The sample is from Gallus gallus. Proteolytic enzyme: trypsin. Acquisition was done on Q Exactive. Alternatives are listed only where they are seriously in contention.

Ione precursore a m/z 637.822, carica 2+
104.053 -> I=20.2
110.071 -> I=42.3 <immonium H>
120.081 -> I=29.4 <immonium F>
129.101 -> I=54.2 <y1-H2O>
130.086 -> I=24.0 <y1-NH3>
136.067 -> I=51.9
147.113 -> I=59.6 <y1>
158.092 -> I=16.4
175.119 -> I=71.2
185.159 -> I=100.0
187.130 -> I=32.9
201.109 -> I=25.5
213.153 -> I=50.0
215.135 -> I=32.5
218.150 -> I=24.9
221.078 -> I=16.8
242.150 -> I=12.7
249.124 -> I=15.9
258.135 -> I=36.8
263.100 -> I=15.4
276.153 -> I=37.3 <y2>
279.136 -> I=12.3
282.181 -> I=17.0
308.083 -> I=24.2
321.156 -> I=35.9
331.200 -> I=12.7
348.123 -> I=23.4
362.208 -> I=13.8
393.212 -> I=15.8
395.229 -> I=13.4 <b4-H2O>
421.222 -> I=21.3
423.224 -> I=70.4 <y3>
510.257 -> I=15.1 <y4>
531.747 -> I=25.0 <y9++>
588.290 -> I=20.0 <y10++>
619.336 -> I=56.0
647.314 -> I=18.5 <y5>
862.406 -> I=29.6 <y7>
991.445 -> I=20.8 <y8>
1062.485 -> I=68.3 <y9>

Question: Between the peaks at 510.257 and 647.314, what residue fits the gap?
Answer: Peak-to-peak difference 137.057; matches histidine (H), residue mass 137.059.

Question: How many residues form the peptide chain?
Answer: Peptide length = 11 residues.

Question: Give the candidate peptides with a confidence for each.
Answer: VLAESQHSFEK, 0.99

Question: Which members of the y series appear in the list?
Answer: y1, y2, y3, y4, y5, y7, y8, y9 and y10.

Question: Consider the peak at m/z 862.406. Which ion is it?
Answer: Ion: y7. m/z: 862.406. Corresponds to the last 7 residues (SQHSFEK), charge 1+.

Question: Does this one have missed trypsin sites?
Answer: No missed sites.